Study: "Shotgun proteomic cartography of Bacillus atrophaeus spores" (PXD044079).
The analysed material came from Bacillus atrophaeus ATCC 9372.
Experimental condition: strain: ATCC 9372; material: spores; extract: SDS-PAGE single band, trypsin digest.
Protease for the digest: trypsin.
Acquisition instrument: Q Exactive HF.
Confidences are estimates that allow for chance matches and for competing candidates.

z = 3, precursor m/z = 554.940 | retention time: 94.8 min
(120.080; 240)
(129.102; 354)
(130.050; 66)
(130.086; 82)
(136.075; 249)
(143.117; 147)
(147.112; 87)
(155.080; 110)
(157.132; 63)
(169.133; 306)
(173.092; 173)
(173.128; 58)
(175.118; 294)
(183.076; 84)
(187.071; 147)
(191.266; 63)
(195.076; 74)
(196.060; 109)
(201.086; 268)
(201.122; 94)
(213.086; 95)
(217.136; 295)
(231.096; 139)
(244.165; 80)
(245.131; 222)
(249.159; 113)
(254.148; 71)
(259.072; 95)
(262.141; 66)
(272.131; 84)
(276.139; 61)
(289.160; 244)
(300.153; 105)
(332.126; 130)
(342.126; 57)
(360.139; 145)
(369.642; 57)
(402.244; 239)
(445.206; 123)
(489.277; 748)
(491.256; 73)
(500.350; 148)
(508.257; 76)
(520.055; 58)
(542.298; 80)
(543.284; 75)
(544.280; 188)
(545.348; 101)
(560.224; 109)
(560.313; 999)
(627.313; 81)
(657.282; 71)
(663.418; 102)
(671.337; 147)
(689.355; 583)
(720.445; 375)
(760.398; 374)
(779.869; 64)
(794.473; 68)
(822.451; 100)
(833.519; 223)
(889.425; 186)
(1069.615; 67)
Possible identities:
1) LMEAVTEEAEASLNR (prob. 0.99)
Modified residues: none | Formula: C68H115N19O27S | Monoisotopic mass: 1661.7931 Da | Explained intensity: 60% | Species: Bacillus atrophaeus | Residues the ladder does not order: L1-M2, E3-A4, T6-E7
Fragment assignments: EA-CO internal (173.092) | VT-CO internal (173.128) | y1 (175.118) | EA-H2O internal (183.076) | EA internal (201.086) | VT internal (201.122) | TE-H2O internal (213.086) | a2 (217.136) | TE internal (231.096) | b2 (245.131) | y2-NH3 (272.131) | y2 (289.160) | EAV internal (300.153) | MEA internal (332.126) | TEE-H2O internal (342.126) | TEE internal (360.139) | y3 (402.244) | b4 (445.206) | y4 (489.277) | y5-H2O (542.298) | y5-NH3 (543.284) | b5 (544.280) | y5 (560.313) | b6-H2O (627.313) | y6-H2O (671.337) | y6 (689.355) | y7 (760.398) | y8 (889.425)